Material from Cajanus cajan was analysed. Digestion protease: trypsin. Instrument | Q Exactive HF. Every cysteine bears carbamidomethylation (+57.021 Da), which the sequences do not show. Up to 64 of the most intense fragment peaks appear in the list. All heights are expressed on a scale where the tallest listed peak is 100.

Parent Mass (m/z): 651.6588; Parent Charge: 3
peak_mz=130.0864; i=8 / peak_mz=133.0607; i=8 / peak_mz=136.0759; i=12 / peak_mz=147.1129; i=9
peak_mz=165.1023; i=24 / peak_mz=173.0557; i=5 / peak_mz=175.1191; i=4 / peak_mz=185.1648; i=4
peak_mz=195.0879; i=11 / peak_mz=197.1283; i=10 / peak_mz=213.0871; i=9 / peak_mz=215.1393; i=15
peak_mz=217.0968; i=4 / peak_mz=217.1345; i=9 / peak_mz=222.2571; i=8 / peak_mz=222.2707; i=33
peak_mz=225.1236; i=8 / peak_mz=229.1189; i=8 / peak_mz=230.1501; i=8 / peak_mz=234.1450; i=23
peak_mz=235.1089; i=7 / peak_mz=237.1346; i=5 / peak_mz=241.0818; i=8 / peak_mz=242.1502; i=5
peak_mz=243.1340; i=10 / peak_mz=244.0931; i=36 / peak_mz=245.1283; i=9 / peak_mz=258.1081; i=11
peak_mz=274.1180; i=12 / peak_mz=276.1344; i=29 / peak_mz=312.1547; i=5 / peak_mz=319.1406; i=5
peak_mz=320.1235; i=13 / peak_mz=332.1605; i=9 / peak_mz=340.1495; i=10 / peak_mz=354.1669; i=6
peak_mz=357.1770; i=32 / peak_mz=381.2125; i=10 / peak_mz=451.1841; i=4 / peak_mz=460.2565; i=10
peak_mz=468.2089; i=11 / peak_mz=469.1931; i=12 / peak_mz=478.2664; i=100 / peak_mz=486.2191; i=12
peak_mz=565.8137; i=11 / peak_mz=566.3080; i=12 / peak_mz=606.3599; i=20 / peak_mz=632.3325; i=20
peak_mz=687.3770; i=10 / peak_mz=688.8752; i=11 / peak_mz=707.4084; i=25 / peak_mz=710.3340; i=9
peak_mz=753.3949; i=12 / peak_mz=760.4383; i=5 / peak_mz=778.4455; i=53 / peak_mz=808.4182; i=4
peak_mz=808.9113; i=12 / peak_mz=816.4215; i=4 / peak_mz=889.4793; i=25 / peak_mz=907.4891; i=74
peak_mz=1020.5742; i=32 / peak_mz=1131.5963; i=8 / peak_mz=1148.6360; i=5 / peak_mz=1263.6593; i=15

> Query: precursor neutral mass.
Computed: 1951.955 Da. Method: (m/z − 1.00728) × 3.

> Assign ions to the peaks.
{"130.0864": "y1-NH3", "147.1129": "y1", "173.0557": "b2", "215.1393": "int(EL-CO)", "217.0968": "int(FS-H2O)", "217.1345": "int(PF-CO)", "225.1236": "int(EL-H2O)", "229.1189": "int(LD)", "230.1501": "int(TK)", "234.1450": "y2", "235.1089": "int(FS)", "242.1502": "int(QI)", "243.1340": "int(EL)", "244.0931": "int(DQ)", "245.1283": "int(PF)", "258.1081": "int(QE)", "276.1344": "int(FQ)", "320.1235": "b3", "332.1605": "int(PFS)", "357.1770": "int(LDQ)", "381.2125": "y3", "460.2565": "y4-H2O", "478.2664": "y4", "486.2191": "int(QELD)", "565.8137": "y10-H2O 2+", "566.3080": "y10-NH3 2+", "606.3599": "y5", "632.3325": "y11 2+", "688.8752": "y12 2+", "707.4084": "y6", "753.3949": "y13 2+", "760.4383": "y7-H2O", "778.4455": "y7", "808.4182": "y14-H2O 2+", "808.9113": "y14-NH3 2+", "889.4793": "y8-H2O", "907.4891": "y8", "1020.5742": "y9", "1131.5963": "y10-NH3", "1148.6360": "y10", "1263.6593": "y11"}

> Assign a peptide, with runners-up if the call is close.
- GDFQELDQIEATKPFSK [99%]

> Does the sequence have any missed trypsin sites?
No missed sites.

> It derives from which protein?
2-hydroxyacyl-CoA lyase (KK1_010833, A0A151TX24), residues 109 to 125.

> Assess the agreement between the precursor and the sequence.
By calculation the m/z is 651.6582, which means an error of +0.9 ppm.

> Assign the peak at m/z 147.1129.
Peak m/z 147.1129 -> y1: the last residue (K), charge 1+.